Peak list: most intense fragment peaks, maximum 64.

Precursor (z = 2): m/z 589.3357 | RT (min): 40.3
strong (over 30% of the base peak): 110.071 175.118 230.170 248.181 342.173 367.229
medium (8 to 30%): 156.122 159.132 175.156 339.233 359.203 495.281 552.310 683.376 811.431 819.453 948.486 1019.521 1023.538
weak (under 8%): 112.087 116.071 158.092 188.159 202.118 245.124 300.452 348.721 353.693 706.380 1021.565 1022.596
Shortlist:
1. (+229.16)-HQGPGIPSR, probability 99%
Modified residues: a TMT 6/10/11-plex tag on the N-terminus
Elemental formula: C48[13C]4H85N16[15N]O14
Monoisotopic mass: 1176.6566 Da
Mass error: +0.2 ppm
Share of listed intensity explained: 73%
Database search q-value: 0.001
Protein: Ig-like domain-containing protein (VPREB3, A0ABI7ZXJ7)
Location: 78-86
Species: Felis catus
Precursor neutral mass: 1176.657 Da
Interpreted peaks: intact tag (230.170); y1 (175.118); immonium H (110.071); y3-NH3 (342.173); b1 (367.229); y3 (359.203); a1 (339.233); y7 (683.376); b2 (495.281); y8 (811.431); b6 (819.453); b3 (552.310); y1-NH3 (158.092); b5 (706.380); y2-NH3 (245.124); immonium R-NH3 (112.087); b5(2+) (353.693)

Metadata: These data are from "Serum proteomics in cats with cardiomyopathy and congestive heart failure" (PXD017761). Organism of origin: Felis catus. Sample details: material: serum. Proteolysis: trypsin. Instrument | Q Exactive.